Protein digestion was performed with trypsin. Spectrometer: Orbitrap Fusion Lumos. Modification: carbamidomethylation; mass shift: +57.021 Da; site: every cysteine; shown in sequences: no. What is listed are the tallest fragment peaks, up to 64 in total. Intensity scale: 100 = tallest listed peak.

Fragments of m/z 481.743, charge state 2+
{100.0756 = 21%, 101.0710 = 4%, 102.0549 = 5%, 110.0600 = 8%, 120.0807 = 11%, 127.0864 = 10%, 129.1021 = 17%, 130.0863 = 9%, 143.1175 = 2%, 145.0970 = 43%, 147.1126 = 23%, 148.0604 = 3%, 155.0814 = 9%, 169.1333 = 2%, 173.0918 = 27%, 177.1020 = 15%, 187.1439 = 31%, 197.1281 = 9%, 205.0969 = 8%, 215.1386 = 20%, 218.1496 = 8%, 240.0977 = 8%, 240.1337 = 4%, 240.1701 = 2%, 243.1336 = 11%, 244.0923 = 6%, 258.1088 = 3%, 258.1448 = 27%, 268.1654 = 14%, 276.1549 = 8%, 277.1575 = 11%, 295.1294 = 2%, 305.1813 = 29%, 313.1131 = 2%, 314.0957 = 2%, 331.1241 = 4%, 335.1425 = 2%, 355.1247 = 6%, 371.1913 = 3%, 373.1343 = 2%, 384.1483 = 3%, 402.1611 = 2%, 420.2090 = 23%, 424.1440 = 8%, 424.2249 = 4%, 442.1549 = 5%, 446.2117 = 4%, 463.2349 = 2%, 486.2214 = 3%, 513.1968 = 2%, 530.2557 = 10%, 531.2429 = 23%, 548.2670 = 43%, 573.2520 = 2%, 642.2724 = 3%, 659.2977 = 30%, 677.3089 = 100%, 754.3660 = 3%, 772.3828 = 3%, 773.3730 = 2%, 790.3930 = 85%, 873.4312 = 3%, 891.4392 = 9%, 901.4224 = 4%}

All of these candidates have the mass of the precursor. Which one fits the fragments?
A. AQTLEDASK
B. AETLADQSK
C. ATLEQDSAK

The answer is ATLEQDSAK, option C. Number of matched b and y ions: 4 for A, 3 for B and 9 for C.

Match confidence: confident, 99%
Peaks accounted for:
- 101.07: imm(Q)
- 102.05: imm(E)
- 129.10: y(1)-H2O
- 130.09: y(1)-NH3
- 145.10: a(2)
- 147.11: y(1)
- 155.08: b(2)-H2O
- 173.09: b(2)
- 187.14: int TL-CO
- 197.13: int TL-H2O
- 215.14: int TL
- 218.15: y(2)
- 240.10: int EQ-H2O
- 243.13: int LE
- 244.09: int QD
- 258.11: int EQ
- 268.17: b(3)-H2O
- 305.18: y(3)
- 313.11: int QDS-H2O
- 331.12: int QDS
- 355.12: int EQD-H2O
- 371.19: int LEQ
- 373.13: int EQD
- 402.16: int QDSA
- 420.21: y(4)
- 486.22: int LEQD
- 530.26: y(5)-H2O
- 531.24: y(5)-NH3
- 548.27: y(5)
- 659.30: y(6)-H2O
- 677.31: y(6)
- 772.38: y(7)-H2O
- 773.37: y(7)-NH3
- 790.39: y(7)
- 873.43: y(8)-H2O
- 891.44: y(8)